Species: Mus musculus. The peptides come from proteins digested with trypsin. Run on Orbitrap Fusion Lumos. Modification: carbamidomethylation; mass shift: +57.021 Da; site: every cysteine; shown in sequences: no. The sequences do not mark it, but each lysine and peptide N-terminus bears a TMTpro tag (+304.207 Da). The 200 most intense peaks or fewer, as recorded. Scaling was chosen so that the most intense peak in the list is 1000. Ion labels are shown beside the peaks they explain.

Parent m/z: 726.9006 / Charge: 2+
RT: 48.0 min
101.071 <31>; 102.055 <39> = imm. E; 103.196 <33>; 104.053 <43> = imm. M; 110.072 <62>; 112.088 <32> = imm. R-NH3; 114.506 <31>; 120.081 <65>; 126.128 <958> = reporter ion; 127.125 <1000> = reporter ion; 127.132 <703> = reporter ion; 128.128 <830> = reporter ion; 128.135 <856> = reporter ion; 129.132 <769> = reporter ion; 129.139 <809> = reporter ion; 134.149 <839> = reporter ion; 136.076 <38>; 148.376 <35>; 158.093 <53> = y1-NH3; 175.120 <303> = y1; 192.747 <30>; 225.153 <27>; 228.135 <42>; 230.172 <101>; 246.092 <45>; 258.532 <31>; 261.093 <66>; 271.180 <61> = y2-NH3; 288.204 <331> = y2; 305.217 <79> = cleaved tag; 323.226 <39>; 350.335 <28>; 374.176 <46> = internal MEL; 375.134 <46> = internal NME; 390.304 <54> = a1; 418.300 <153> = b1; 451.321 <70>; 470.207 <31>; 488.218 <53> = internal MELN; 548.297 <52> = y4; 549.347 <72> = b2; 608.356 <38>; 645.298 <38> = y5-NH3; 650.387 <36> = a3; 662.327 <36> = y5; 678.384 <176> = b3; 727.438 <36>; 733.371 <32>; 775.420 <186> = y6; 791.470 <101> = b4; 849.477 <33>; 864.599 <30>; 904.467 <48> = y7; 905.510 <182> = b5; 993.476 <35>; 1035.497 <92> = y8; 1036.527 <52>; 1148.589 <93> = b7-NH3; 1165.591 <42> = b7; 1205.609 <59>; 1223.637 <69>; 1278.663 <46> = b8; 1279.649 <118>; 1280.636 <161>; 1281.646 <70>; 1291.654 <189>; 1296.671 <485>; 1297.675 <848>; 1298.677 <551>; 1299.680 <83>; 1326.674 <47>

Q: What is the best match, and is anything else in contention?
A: LMELNMEIR
Reliability: very high, 99%
Alternative assignments: -

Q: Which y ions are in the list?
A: y1, y2, y4, y5, y6, y7 and y8.

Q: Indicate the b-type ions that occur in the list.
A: b1, b2, b3, b4, b5, b7 and b8.